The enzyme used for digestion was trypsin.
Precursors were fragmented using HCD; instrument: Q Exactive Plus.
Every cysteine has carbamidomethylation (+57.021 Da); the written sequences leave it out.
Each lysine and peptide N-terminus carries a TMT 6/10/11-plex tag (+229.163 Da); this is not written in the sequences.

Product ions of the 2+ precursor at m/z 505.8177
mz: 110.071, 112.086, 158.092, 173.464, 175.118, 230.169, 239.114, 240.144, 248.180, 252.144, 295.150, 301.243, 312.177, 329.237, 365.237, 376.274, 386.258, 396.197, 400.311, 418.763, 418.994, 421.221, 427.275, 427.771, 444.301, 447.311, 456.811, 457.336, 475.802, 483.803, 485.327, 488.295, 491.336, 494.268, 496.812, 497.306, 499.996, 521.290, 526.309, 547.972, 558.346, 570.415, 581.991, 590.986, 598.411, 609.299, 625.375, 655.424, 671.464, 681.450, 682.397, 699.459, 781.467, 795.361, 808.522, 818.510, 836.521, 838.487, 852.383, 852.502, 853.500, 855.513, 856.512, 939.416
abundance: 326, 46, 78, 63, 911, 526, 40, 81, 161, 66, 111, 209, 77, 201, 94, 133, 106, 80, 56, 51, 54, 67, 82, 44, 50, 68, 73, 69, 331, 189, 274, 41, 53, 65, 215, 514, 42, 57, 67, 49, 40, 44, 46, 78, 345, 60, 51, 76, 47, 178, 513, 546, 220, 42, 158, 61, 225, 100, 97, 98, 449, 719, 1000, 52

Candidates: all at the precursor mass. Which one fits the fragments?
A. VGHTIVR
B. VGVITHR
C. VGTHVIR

B

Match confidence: 0.99
Fragment ions:
175.118  y1+
699.459  b5+
230.169  cleaved tag
497.306  prec-NH3++
682.397  y6+
598.411  b4+
110.071  H immonium
485.327  b3+
836.521  b6+
496.812  prec-H2O++
301.243  a1+
329.237  b1+
681.450  b5-H2O+
808.522  a6+
295.150  y2-NH3+
386.258  b2+
396.197  y3-NH3+
158.092  y1-NH3+
312.177  y2+
457.336  a3+
526.309  y4+
818.510  b6-H2O+
418.763  b6++
625.375  y5+
671.464  a5+
112.086  R-NH3 immonium
570.415  a4+
239.114  int. TH